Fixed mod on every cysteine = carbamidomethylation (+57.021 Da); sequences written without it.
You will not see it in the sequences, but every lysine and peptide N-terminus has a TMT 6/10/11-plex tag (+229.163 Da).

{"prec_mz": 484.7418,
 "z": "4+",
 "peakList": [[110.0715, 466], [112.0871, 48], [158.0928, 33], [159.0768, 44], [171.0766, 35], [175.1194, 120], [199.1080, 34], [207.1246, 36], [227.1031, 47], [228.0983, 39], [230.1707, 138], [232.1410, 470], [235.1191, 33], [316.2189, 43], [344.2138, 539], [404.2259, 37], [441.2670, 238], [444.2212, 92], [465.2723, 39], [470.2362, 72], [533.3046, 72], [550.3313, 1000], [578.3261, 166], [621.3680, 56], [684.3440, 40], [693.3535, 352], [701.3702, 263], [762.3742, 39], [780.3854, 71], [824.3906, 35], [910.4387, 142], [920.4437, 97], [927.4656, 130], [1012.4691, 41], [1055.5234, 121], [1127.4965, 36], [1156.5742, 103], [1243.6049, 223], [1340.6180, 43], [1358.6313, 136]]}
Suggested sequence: NPHDSTGAPETRPDGR (very high)
Calculated mass: 1934.9398 Da; Matched intensity: 93%; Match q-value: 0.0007; Neutral mass: 1934.938 Da; Order not fixed by the main ion series: G7-A8, P9-E10, T11-R12, P13-D14
Fragment matches:
550.3313: a3
344.2138: b1
232.1410: y2
110.0715: imm. H
693.3535: b4
701.3702: y6
441.2670: b2
1243.6049: y12
578.3261: b3
910.4387: y8-NH3
230.1707: intact tag
1358.6313: y13
927.4656: y8
1055.5234: y10
175.1194: y1
1156.5742: y11
920.4437: b7-H2O
444.2212: y4
470.2362: int(TRPD)
780.3854: b5
112.0871: imm. R-NH3
227.1031: int(PE)
159.0768: int(TG)
316.2189: a1
1340.6180: y13-H2O
684.3440: y6-NH3
762.3742: b5-H2O
207.1246: int(PH-CO)
199.1080: int(PE-CO)
235.1191: int(PH)
158.0928: y1-NH3

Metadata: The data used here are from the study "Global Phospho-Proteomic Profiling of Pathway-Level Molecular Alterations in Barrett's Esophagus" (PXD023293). The specimen is from Homo sapiens. Experimental condition: material: esophageal biopsy; multiplexed: Barrett's esophagus, paired adjacent normal and non-Barrett's control biopsies. Protease: trypsin. Instrument used: Q Exactive HF-X. Multiply charged fragments may be listed at their singly charged m/z, since the data were charge-deconvoluted.